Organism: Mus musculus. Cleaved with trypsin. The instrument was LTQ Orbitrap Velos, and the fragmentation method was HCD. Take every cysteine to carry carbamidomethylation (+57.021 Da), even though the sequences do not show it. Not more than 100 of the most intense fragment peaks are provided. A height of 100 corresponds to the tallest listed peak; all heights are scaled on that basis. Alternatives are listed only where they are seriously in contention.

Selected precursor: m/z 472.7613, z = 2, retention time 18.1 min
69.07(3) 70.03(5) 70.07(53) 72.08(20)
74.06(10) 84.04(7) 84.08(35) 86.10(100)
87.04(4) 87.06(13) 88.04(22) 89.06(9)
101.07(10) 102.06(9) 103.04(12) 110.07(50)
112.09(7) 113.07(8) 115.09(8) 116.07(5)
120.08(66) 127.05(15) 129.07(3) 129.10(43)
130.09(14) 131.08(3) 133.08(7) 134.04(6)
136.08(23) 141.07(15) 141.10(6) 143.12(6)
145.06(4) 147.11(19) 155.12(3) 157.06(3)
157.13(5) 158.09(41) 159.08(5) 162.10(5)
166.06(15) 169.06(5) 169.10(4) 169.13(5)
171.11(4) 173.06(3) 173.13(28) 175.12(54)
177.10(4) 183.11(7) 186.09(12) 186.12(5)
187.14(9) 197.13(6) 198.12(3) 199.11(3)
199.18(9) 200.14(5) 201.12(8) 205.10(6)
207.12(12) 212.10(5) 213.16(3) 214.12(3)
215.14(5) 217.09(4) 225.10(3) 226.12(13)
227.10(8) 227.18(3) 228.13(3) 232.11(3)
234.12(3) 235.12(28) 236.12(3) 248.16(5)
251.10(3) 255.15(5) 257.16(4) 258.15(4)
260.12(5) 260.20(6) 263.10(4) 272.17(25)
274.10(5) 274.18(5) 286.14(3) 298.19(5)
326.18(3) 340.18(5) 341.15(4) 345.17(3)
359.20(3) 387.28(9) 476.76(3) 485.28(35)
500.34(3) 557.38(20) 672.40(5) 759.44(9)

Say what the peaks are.
- immonium L/I, 86.10
- y1, 175.12
- a2, 158.09
- immonium D, 88.04
- immonium V, 72.08
- y5, 557.38
- a1, 87.06
- b2, 186.09
- y3, 387.28
- y7, 759.44
- immonium R-17, 112.09
- b2-17, 169.06
- internal ASD, 274.10
- y6, 672.40
- y2-17, 257.16
- internal DGL, 286.14

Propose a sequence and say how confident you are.
1) NASDGLLVR (99%)

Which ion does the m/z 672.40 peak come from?
At m/z 672.40: y6, corresponding to the last 6 residues (DGLLVR), charge 1+.

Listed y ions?
y1, y3, y5, y6 and y7.

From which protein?
Tubby-related protein 1 (Tulp1, Q9Z273), residues 442 to 450.

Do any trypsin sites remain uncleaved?
None present.